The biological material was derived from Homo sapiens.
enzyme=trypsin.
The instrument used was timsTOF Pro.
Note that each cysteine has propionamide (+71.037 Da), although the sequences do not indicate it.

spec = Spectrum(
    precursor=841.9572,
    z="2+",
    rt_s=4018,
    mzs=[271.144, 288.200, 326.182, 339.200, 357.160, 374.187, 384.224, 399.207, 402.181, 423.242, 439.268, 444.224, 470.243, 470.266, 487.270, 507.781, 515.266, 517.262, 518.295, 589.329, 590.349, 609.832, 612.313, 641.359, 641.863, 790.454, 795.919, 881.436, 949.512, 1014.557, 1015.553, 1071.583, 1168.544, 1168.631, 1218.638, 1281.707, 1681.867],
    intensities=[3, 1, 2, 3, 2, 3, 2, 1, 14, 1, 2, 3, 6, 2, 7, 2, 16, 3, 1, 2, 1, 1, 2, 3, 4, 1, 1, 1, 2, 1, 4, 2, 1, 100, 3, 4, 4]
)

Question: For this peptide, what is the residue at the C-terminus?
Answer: Arginine, R.

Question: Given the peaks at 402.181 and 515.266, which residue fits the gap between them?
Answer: It works out to 113.085, which fits leucine or isoleucine (L/I) (residue mass 113.084).

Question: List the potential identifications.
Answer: GAAAMIPGPQTVATEIR
Confidence: secure, 99%

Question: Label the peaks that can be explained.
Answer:
- y2, 288.200
- y4, 518.295
- y5, 589.329
- y9, 1014.557
- y9++, 507.781
- y10, 1071.583
- y11, 1168.631
- y12, 1281.707
- y12++, 641.359
- b4, 271.144
- b5, 402.181
- b6, 515.266
- b7, 612.313
- a5, 374.187
- a6, 487.270
- internal MIPG, 399.207
- y12++ isotope, 641.863

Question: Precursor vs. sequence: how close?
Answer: Taking 841.9483 as the calculated m/z, the error equals +10.5 ppm.